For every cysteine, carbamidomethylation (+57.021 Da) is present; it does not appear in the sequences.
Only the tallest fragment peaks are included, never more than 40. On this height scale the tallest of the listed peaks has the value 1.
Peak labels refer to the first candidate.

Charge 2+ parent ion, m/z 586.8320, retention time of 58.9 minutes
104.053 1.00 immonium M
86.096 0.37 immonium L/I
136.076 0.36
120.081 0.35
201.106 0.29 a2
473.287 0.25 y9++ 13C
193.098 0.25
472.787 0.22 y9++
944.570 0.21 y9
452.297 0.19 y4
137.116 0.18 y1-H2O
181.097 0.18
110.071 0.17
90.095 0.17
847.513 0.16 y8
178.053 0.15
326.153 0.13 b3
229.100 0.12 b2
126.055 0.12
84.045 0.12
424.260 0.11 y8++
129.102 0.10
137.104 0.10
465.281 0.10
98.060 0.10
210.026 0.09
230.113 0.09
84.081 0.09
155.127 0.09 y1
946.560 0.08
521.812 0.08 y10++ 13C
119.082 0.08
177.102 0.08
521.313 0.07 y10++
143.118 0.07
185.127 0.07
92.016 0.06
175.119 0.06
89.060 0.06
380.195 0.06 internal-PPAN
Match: MPPPANLPSLK[+8.0142] 0.99
Formula: C47[13C]6H89N11[15N]2O14S
Theoretical neutral mass: 1171.6515 Da
Mass error: -1.7 ppm
Intensity explained: 53%
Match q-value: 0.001
Measured neutral mass: 1171.649 Da
Order not shown by the fragments: P4-L7, P8-L10

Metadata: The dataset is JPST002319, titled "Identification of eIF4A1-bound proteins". Sample source (organism): Homo sapiens. Sample conditions: strain: HEK293; material: cells; extract: streptavidin pulldown; silac mix: light naive cells vs heavy SBP-tagged eIF4A1-expressing cells. The sample was digested using trypsin. These spectra were measured on Q Exactive.